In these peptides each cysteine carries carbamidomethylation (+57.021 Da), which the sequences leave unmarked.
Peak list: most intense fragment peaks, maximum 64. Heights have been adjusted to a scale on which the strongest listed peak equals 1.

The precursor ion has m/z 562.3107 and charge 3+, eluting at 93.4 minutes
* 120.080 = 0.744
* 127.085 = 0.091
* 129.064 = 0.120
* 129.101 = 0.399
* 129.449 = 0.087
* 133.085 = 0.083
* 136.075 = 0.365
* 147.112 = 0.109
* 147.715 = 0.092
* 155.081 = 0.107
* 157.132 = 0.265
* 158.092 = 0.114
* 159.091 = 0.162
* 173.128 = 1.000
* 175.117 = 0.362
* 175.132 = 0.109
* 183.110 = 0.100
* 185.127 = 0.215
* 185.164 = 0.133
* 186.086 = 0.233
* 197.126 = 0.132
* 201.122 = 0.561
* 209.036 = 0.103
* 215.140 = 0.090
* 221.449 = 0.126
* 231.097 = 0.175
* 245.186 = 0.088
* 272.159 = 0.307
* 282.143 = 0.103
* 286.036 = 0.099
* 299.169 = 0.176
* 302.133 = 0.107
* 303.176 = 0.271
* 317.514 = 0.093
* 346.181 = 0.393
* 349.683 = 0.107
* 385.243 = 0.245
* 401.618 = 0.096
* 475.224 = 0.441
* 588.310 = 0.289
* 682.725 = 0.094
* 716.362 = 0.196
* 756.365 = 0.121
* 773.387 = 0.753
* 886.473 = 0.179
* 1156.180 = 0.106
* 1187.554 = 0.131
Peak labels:
175.117: y1 +R
346.181: y3 +GN
475.224: y4 +E
588.310: y5 +I
716.362: y6 +Q
773.387: y7 +G
886.473: y8 +I
201.122: b2 +TV
272.159: b3 +A
385.243: b4 +L
158.092: y1-NH3
349.683: y6-H2O 2+
756.365: y7-NH3
183.110: b2-H2O
173.128: a2
157.132: int(AL-CO)
185.127: int(AL)
186.086: int(GQ)
197.126: int(IT-H2O)
215.140: int(IT)
231.097: int(TE)
299.169: int(IGQ)
302.133: int(TEA)
Leading candidate: TVALITEAIGQIEGNR
Estimated confidence: confident
Formula: C72H125N21O25; Theoretical neutral mass: 1683.9155 Da; Error: -3.1 ppm; Matched intensity: 63%; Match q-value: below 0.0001; Order taken from the database: T1-V2, I5-A8, G14-N15

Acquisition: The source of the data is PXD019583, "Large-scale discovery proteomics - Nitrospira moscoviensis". Sample source (organism): Nitrospira moscoviensis. Sample details: run type: fraction series; strain: M-1; genome: NZ_CP011801.1; material: cells; medium: NOB mineral salts medium with nitrite; setting: membrane bioreactor, steady state; extract: soluble protein fraction, high pH reversed-phase fractionated; fraction: high pH fraction 6. The sample was digested using trypsin. Data acquired on Q Exactive.